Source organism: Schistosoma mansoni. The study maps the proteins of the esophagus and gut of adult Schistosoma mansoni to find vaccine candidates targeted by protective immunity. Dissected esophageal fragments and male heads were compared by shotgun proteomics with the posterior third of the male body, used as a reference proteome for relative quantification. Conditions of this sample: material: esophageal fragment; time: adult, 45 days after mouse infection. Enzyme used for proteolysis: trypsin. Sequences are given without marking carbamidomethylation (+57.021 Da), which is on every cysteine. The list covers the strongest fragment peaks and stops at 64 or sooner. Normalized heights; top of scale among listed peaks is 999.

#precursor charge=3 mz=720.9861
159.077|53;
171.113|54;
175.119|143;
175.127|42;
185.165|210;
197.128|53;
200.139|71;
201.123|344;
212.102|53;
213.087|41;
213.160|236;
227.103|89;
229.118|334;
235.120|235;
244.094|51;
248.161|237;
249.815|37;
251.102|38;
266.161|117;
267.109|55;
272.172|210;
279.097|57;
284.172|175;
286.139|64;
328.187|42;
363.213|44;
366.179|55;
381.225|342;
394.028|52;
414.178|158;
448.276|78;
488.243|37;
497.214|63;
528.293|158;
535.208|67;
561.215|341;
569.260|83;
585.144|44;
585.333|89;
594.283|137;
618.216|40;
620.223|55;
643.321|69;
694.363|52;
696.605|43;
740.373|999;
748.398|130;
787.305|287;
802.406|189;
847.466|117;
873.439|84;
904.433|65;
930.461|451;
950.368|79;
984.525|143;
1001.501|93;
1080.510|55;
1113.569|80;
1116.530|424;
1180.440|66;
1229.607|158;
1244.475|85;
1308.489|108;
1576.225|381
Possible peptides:
* FHEM[+15.9949]PEYDDQLPDFPHK (prob. 0.99)
Modifications: oxidation on M4; Elemental formula: C98H133N23O31S; Calculated monoisotopic mass: 2159.9259 Da; Intensity explained: 33%; Bond coverage: 10 of 16; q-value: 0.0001; Taxon: Schistosoma mansoni
Assignments: 740.373 -> y6 | 381.225 -> y3 | 561.215 -> b4 | 787.305 -> b6 | 284.172 -> y2 | 528.293 -> y4 | 414.178 -> b3 | 266.161 -> y2-18 | 1308.489 -> b10 | 950.368 -> b7 | 643.321 -> y5 | 497.214 -> b4-64 | 620.223 -> int. PEYDD | 363.213 -> y3-18